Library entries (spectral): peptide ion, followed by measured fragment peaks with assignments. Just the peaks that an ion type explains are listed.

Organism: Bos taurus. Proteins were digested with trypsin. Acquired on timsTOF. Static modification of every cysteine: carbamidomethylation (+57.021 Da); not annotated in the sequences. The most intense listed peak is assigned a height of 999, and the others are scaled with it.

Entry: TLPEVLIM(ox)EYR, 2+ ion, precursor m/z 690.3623
583.297;999 = y9^2
840.427;290 = y6
939.493;288 = y7
727.341;269 = y5
1165.572;194 = y9
1101.586;181 = y9-64
614.264;154 = y4
776.424;121 = y6-64
551.303;97 = y9-64^2
1068.542;91 = y8
540.304;90 = b5
449.211;82 = y3-18
653.381;79 = b6
441.235;74 = b4
921.476;60 = y7-18
663.342;58 = y5-64
553.233;46 = IM(ox)EY internal
Estimated probability: 99%

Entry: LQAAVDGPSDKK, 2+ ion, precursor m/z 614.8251
987.507;999 = y10
746.368;588 = y7
916.471;567 = y9
631.334;294 = y6
428.214;267 = PSDK internal
1098.544;165 = y11-17
242.150;140 = b2
574.322;137 = y5
845.445;134 = y8
598.315;124 = b6
313.182;119 = b3
275.213;112 = y2
558.283;100 = y11^2
827.421;72 = y8-18
Estimated probability: 99%

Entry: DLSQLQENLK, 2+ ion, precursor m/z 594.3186
744.421;999 = y6
959.509;709 = y8
631.342;690 = y5
872.476;360 = y7
855.450;252 = y7-17
503.278;237 = y4
201.124;186 = a2
426.198;140 = b4-18
727.389;113 = y6-17
444.208;93 = b4
585.307;85 = precursor-18^2
427.734;81 = y7-18^2
1023.509;72 = b9-18
229.121;67 = b2
614.323;66 = y5-17
485.235;55 = LQEN internal
726.408;55 = y6-18
372.148;49 = QEN internal
613.327;49 = y5-18
374.235;39 = y3
528.289;39 = y9-17^2
Estimated probability: 99%

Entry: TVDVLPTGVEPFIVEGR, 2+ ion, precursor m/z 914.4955
1300.685;999 = y12
415.215;467 = b4
528.300;388 = b5
1413.765;223 = y13
316.150;211 = b3
817.456;178 = y7
946.499;168 = y8
510.286;135 = b5-18
387.224;63 = a4
1203.645;48 = y11
905.987;43 = precursor-17^2
1102.592;43 = y10
1045.566;41 = y9
726.394;35 = b7
460.254;31 = y4
882.492;24 = b9
361.181;21 = y3
805.417;21 = y15-18^2
698.403;19 = a7
765.406;19 = b8-18
Estimated probability: 99%